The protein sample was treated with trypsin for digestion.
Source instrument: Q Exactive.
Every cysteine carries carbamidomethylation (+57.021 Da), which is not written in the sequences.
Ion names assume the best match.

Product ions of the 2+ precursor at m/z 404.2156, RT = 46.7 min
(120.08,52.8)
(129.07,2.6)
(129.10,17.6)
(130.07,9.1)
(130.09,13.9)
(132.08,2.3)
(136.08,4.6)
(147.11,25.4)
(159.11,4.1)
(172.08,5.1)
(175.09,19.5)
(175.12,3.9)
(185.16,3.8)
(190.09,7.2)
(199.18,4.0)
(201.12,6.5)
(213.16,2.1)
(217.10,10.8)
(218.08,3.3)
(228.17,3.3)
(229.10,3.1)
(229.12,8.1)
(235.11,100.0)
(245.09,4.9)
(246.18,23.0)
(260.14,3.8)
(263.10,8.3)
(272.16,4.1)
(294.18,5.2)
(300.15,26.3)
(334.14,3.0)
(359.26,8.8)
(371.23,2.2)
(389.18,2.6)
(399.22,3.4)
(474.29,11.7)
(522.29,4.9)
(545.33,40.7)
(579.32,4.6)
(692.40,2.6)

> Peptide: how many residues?
The peptide is 7 residues long.

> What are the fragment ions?
120.08 is immonium F; 129.10 is y1-H2O; 130.09 is y1-NH3; 147.11 is y1; 185.16 is int IV-CO; 201.12 is int DI-CO; 213.16 is int IV; 228.17 is y2-H2O; 229.12 is int DI; 235.11 is a2; 245.09 is b2-H2O; 246.18 is y2; 263.10 is b2; 300.15 is int ADI; 334.14 is b3; 359.26 is y3; 399.22 is int ADIV; 474.29 is y4; 545.33 is y5; 692.40 is y6

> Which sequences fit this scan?
#1 DFADIVK (99%)

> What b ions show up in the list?
b2 and b3.

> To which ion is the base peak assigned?
m/z 235.11 represents a2, namely the first 2 residues (DF), charge 1+, minus CO.

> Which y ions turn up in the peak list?
y1, y2, y3, y4, y5 and y6.